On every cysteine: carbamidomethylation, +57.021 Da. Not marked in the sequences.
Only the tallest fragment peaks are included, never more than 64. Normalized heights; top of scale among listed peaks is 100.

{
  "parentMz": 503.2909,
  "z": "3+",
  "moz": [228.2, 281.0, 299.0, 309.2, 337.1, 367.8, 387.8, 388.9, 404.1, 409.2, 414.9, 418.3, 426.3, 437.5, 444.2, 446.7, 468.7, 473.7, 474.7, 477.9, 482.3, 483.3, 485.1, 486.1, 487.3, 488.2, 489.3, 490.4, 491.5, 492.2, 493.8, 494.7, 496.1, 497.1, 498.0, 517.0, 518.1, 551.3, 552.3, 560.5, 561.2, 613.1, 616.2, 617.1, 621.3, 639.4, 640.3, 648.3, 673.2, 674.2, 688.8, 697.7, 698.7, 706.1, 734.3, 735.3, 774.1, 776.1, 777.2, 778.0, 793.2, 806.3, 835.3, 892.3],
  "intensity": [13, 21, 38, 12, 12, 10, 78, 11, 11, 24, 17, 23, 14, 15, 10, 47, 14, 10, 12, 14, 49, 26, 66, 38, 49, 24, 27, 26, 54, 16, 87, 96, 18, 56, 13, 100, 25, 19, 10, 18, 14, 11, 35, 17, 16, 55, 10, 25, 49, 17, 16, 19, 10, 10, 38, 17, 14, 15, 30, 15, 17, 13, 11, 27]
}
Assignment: IVSHALLTGVENVR
Confidence in the match: near certain, 99%
Alternative assignments: none found
Formula: C66H114N20O20 | Calculated monoisotopic mass: 1506.8518 Da | Error: -0.6 ppm | Backbone bonds with an ion: 7 of 13 | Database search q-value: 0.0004 | Source protein: GST N-terminal domain-containing protein (KP509_26G044400, A0A8T2RMT4) | Species: Ceratopteris richardii | Precursor neutral mass: 1506.851 Da
Identified fragments:
y6++ 337.1
b7++ 367.8
y7++ 387.8
b8++ 418.3
y8++ 444.2
b9++ 446.7
b10-H2O++ 487.3
b10++ 496.1
parent-H2O+++ 497.1
y4 517.0
y4 isotope 518.1
y5 616.2
y5 isotope 617.1
b6 621.3
y12++ 648.3
y6 673.2
y6 isotope 674.2
y13++ 697.7
b7 734.3
b7 isotope 735.3
b8 835.3
b9 892.3

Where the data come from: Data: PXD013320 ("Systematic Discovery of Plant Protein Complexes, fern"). The sample originates from Ceratopteris richardii. Sample details: run type: fraction series; material: frond extract; extract: native extract, size exclusion chromatography. Peptides were produced with trypsin as the protease. Mass spectrometer: Orbitrap Fusion. Low-resolution MS/MS; allow 0.5 m/z on fragment masses.